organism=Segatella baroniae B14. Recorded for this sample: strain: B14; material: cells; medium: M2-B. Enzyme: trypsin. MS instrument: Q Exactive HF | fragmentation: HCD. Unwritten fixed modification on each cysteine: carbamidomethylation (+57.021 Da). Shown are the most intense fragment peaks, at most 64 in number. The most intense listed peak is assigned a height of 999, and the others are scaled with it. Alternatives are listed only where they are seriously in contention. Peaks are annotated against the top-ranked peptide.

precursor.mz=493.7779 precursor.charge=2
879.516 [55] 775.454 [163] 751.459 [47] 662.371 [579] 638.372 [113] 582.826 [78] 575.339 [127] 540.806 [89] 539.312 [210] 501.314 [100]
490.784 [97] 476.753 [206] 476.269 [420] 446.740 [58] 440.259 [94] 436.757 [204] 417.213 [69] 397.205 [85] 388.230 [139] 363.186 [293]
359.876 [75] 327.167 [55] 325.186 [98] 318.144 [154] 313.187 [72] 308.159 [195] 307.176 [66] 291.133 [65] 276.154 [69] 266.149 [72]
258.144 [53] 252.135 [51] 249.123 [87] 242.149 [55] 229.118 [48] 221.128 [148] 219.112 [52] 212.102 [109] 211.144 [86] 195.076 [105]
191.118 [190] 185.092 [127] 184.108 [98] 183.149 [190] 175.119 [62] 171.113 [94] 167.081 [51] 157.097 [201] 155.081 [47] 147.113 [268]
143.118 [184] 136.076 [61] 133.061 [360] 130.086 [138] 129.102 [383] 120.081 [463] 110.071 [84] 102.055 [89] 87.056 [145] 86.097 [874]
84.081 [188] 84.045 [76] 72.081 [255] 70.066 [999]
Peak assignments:
mz,ion
70.07,immonium P
72.08,immonium V
84.05,immonium E-H2O
84.08,immonium K-NH3
86.10,immonium L/I
87.06,a1
102.06,immonium E
129.10,y1-H2O
130.09,y1-NH3
147.11,y1
183.15,int PL-CO
184.11,a2
195.08,b2-NH3
211.14,int PL
212.10,b2
258.14,y2-H2O
276.15,y2
307.18,b3-H2O
308.16,b3-NH3
325.19,b3
363.19,y3
388.23,y7²⁺
436.76,y8²⁺
476.27,y4
575.34,y5
662.37,y6
775.45,y7
Putative peptide: NPLSVLSEK
Probability correct: 0.99
Chemical formula: C43H75N11O15; Calculated monoisotopic mass: 985.5444 Da; Precursor mass error: -3.2 ppm; Backbone bonds with an ion: 8 of 8; Source protein: Outer membrane protein (PBR_0332, D8DXY3); Protein positions: 442-450
Probable co-eluting peptide: FAPSPTGALHIGGVR, 3+, precursor 493.94. Ions: y1 175.12, b2 219.11, y5 501.31, y6 638.37, y7 751.46, y9 879.52